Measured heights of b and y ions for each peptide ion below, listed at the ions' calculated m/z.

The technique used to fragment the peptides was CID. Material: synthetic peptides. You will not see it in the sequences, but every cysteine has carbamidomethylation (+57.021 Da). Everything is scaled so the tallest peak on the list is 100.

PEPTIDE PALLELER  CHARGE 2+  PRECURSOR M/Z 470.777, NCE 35
169.097 41 b2
175.119 7 y1
282.181 41 b3
304.162 8 y2
330.190 1 y5²⁺
386.732 3 y6²⁺
395.265 17 b4
417.246 26 y3
422.250 8 y7²⁺
524.308 12 b5
546.288 65 y4
637.392 4 b6
659.372 80 y5
766.435 5 b7
772.456 100 y6
843.493 29 y7

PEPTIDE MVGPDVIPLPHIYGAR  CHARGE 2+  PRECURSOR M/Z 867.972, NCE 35
463.764 1 y8²⁺
466.241 3 y4
500.217 2 b5
512.290 1 y9²⁺
579.325 1 y5
599.286 5 b6
712.370 18 b7
724.406 3 y13²⁺
752.917 15 y14²⁺
802.451 2 y15²⁺
809.423 1 b8
813.437 14 y7
922.507 4 b9
926.521 2 y8
1023.573 100 y9
1136.657 20 y10
1235.726 4 y11
1269.702 3 b12
1560.824 1 b15

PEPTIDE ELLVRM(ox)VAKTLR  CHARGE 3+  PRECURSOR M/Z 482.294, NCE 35
243.134 3 b2
389.251 6 y3
417.747 2 y7²⁺
455.286 100 b4
464.768 10 b8²⁺
495.797 3 y8²⁺
517.346 6 y4
545.332 10 y9²⁺
588.383 5 y5
601.874 29 y10²⁺
635.881 3 b11²⁺
658.416 2 y11²⁺